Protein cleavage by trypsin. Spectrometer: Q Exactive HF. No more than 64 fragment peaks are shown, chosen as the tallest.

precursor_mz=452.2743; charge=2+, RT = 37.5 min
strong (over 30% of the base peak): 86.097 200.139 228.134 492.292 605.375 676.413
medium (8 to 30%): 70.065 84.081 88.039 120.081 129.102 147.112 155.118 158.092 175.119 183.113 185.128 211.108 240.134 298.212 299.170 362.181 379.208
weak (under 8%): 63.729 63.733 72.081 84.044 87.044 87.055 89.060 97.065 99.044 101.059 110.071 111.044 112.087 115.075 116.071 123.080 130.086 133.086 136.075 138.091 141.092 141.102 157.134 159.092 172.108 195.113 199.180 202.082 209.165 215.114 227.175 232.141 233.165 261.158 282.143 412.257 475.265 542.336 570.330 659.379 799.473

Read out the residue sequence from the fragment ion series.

The precursor at m/z 452.2743, charge 2+, has a neutral mass of 902.534 Da.

y ions read from the C-terminal end; the starting point is water plus a proton (19.018):
y1 175.119: +156.101 = R
y2 232.141: +57.022 = G
y3 379.208: +147.067 = F
y4 492.292: +113.084 = L/I
y5 605.375: +113.083 = L/I
y6 676.413: +71.038 = A
Taking the last y ion from MH+ leaves 227.13 = tentatively A + R, or L/I + N, or Q + V, order unknown

b series from the N-terminal end, starting value H+ (1.007):
b2 228.134: +227.127 = tentatively A + R, or L/I + N, or Q + V, order unknown
b3 299.170: +71.036 = A
b4 412.257: +113.087 = L/I

So far the sequence reads [227.127 Da]ALLFGR, with masses in place of the unread parts. L stands for leucine or isoleucine, which have the same mass.

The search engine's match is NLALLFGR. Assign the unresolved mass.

NL weighs 227.127, for the gap of 227.127.
Its calculated mass is 902.534 Da, and the precursor gives 902.534.

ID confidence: confident, 99%
Peak annotations:
| m/z | ion |
|---|---|
| 175.119 | y1 |
| 232.141 | y2 |
| 379.208 | y3 |
| 492.292 | y4 |
| 605.375 | y5 |
| 676.413 | y6 |
| 228.134 | b2 |
| 299.170 | b3 |
| 412.257 | b4 |
| 158.092 | y1-NH3 |
| 215.114 | y2-NH3 |
| 362.181 | y3-NH3 |
| 475.265 | y4-NH3 |
| 211.108 | b2-NH3 |
| 282.143 | b3-NH3 |
| 87.055 | a1 |
| 200.139 | a2 |
| 157.134 | LA-CO internal |
| 185.128 | LA internal |
| 199.180 | LL-CO internal |
| 227.175 | LL internal |
| 233.165 | LF-CO internal |
| 261.158 | LF internal |
| 298.212 | LAL internal |
| 86.097 | imm. L/I |
| 112.087 | imm. R-NH3 |
| 120.081 | imm. F |